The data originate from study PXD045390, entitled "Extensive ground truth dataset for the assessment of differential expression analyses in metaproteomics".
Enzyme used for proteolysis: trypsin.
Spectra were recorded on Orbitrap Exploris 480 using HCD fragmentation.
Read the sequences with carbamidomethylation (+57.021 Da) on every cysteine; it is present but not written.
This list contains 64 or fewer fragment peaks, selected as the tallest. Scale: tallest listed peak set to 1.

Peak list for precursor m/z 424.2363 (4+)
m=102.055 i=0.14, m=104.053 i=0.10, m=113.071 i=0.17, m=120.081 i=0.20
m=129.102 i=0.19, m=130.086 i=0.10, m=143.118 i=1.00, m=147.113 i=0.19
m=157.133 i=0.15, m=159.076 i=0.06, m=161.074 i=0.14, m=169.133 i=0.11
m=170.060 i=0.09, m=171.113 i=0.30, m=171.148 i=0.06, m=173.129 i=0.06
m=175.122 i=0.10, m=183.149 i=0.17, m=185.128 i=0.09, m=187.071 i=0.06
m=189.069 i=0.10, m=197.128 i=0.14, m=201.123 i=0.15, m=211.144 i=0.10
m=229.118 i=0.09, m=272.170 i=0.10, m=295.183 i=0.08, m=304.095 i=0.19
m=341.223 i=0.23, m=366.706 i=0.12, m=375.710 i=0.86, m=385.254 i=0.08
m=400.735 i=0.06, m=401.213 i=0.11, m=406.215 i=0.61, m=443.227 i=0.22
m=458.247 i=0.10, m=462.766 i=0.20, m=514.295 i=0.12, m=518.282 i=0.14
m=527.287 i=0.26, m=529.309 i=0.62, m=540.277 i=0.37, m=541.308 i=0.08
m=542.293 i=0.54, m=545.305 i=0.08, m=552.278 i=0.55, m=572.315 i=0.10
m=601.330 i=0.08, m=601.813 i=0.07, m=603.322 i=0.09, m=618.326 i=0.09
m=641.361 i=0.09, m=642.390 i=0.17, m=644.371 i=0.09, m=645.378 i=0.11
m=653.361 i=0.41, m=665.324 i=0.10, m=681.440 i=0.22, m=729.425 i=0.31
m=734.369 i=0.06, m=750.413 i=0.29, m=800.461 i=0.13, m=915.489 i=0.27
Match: KAGGEVVEGADPAKLPR
How sure: 0.99
Molecular formula: C73H124N22O24; Measured neutral mass: 1692.916 Da; Residues the ladder does not order: K1-E5, G9-D11, P12-K14, P16-R17
Fragment annotation: 542.293 (b6); 527.287 (y10(2+)); 341.223 (y6(2+)); 443.227 (b5); 681.440 (y6); 462.766 (y9(2+)); 120.081 (b3-H2O(2+)); 518.282 (y10-H2O(2+)); 102.055 (E immonium); 514.295 (a6); 272.170 (y2); 641.361 (b7); 385.254 (y3)
Another precursor seems to contribute: AVGMDASLPERK, 3+, precursor 425.22. Ions: 147.113 (y1); 171.113 (b2); 529.309 (y4); 642.390 (y5); 729.425 (y6); 800.461 (y7); 915.489 (y8)